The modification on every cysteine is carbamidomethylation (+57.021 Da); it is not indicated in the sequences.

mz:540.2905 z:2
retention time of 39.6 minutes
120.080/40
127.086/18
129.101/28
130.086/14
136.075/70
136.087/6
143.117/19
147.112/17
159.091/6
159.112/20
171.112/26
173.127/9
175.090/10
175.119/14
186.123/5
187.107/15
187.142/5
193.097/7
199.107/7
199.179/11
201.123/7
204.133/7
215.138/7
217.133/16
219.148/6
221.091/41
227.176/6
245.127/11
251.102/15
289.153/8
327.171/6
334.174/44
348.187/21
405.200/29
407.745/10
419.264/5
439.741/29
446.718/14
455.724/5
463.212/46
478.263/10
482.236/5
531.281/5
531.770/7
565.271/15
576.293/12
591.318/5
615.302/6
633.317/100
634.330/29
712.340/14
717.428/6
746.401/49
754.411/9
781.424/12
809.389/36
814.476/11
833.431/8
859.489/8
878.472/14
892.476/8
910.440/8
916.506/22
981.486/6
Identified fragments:
129.101,y_1-H2O
130.086,y_1-NH3
136.075,imm. Y
143.117,int(GL-CO)
147.112,y_1
171.112,int(GL)
186.123,y_2-H2O
187.107,y_2-NH3
193.097,a_2
199.179,int(LI-CO)
204.133,y_2
221.091,b_2
227.176,int(LI)
334.174,b_3
348.187,y_4
463.212,y_5
531.281,parent-H2O++
531.770,parent-NH3++
576.293,y_6
615.302,y_7-H2O
633.317,y_7
746.401,y_8
859.489,y_9
916.506,y_10
ID: YGLIGLN[Deamidated]GSGK
Assignment confidence: high
Not ruled out: n/a
Monoisotopic mass: 1078.5659 Da
Share of listed intensity explained: 54%
Cleavages seen: 9 of 10
Measured neutral mass: 1078.566 Da

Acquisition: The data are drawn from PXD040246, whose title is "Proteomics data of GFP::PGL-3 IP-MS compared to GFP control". Taxonomy: Caenorhabditis elegans. Sample conditions: material: embryos; treatment: heat stress (26 °C); extract: GFP-Trap immunoprecipitation. Proteins were proteolysed with trypsin. Fragmentation was carried out by HCD, with Orbitrap Exploris 480 as the instrument.